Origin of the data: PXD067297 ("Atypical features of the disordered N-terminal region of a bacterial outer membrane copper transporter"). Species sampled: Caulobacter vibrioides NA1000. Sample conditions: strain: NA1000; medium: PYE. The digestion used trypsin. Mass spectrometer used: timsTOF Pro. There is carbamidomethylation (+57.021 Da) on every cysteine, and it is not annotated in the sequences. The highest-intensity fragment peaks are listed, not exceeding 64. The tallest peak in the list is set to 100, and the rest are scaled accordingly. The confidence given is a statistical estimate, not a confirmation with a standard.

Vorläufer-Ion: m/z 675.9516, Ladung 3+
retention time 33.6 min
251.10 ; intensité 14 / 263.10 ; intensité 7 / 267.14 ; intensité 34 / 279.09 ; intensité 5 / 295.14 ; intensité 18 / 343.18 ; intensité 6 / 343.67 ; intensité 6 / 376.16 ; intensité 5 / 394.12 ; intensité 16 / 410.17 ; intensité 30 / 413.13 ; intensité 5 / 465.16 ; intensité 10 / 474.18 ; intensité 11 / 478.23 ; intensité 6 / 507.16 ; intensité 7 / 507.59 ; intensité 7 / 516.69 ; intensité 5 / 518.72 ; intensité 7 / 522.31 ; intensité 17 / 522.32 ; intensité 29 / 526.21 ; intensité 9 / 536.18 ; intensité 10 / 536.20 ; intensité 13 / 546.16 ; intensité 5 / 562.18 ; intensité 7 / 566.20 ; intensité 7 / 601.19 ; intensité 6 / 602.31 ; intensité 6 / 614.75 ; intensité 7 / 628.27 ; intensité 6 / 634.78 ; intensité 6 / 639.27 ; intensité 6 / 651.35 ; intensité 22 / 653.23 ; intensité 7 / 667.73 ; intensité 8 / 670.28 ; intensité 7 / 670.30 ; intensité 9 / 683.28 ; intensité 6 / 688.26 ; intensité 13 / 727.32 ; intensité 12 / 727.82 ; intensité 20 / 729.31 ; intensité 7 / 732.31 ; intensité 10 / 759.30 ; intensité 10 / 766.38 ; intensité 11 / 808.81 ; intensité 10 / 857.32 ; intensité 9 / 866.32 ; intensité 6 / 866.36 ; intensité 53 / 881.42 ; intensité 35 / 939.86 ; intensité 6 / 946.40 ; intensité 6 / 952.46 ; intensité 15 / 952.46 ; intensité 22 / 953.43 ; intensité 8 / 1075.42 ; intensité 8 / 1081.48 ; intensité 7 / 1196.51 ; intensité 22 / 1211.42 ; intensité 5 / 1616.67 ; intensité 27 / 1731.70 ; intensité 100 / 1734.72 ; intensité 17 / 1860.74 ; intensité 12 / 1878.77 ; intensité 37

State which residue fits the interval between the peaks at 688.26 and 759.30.
Gap: 71.04 | Match: alanine (A) | Residue mass: 71.04

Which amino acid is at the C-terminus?
It is arginine (R).

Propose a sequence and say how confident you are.
FFDYDAADEADDEPLHR [99%]

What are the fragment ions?
295.14 is b2, 394.12 is int. DYD, 410.17 is b3, 465.16 is int. DYDA, 522.32 is y4, 651.35 is y5, 670.28 is parent-NH3(3+), 688.26 is b5, 727.32 is y13(2+), 727.82 is y13(2+) iso1, 759.30 is b6, 766.38 is y6, 866.36 is y15(2+), 881.42 is y7, 952.46 is y8, 1081.48 is y9, 1196.51 is y10, 1616.67 is y14, 1731.70 is y15, 1860.74 is y16-H2O, 1878.77 is y16

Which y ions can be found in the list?
y4, y5, y6, y7, y8, y9, y10, y13, y14, y15 and y16.

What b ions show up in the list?
b2, b3, b5 and b6.